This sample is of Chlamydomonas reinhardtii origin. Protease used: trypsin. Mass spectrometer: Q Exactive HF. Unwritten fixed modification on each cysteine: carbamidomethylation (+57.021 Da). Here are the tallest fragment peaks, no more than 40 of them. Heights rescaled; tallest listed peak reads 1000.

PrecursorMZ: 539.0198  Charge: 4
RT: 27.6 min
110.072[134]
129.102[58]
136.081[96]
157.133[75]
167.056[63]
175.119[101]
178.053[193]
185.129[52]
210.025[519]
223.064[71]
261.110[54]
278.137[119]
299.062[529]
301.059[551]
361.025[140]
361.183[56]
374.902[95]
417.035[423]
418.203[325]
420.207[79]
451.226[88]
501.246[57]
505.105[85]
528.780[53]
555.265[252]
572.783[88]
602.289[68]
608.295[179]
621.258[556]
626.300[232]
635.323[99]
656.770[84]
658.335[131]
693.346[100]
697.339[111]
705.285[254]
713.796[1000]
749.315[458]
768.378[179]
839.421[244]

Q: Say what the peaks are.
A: 175.12 = y1 | 361.18 = y3 | 418.20 = y4 | 555.27 = y5 | 278.14 = y5++ | 626.30 = y6 | 697.34 = y7 | 768.38 = y8 | 839.42 = y9 | 420.21 = y9++ | 185.13 = b2 | 451.23 = b4 | 572.78 = b13++ | 608.30 = b14++ | 693.35 = b16++ | 157.13 = a2 | 110.07 = imm. H

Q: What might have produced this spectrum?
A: ALEHGTAAAAGHGAVAAAAHGGER (firm, 99%)

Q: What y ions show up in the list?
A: y1, y3, y4, y5, y6, y7, y8 and y9.

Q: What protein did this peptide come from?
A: Uncharacterized protein (CHLRE_17g731200v5, A0A2K3CQY6), residues 343 to 366.

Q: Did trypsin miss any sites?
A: Missed cleavages: none.